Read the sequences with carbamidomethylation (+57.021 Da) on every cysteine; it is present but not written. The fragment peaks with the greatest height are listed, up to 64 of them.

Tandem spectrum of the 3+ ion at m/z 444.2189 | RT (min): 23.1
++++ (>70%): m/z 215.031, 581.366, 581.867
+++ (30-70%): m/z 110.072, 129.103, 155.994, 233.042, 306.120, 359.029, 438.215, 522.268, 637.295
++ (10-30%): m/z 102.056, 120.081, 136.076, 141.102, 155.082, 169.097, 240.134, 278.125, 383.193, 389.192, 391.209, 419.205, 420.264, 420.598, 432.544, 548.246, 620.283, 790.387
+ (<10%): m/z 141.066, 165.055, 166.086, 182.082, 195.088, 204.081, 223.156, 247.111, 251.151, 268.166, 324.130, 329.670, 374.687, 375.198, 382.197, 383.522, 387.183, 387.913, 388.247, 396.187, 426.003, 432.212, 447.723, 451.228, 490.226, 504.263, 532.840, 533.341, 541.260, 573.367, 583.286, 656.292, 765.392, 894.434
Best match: EGHIEKDAREF
Chance of being right: 0.99
Other contenders: none close
Theoretical neutral mass: 1329.6313 Da
Precursor error: +2.7 ppm
Share of listed intensity explained: 33%
Bonds covered: 8 of 10
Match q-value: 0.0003
Stretches of unproven order: E1-G2, R9-E10
What each peak is: y1 at 166.086; y3 at 451.228; y4 at 522.268; y5 at 637.295; y6 at 765.392; y7 at 894.434; y7²⁺ at 447.723; y8²⁺ at 504.263; y9³⁺ at 382.197; b3 at 324.130; b10²⁺ at 583.286; y6-NH3²⁺ at 374.687; b3-H2O at 306.120; b4-H2O at 419.205; b5-H2O at 548.246; b7-H2O²⁺ at 396.187; a1 at 102.056; prec-H2O³⁺ at 438.215; immonium H at 110.072; immonium F at 120.081

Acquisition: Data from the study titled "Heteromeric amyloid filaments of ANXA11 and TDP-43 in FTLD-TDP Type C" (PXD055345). Source species: Homo sapiens. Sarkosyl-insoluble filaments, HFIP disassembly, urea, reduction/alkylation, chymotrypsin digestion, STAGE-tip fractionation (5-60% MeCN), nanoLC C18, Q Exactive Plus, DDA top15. Conditions of this sample: material: prefrontal cortex, sarkosyl-insoluble filament extract; clinical group: FTLD-TDP type C; extract: sarkosyl-insoluble, chymotrypsin digest; fraction: 1. Digestion of the proteins employed chymotrypsin. MS/MS on Q Exactive Plus, fragmentation by HCD.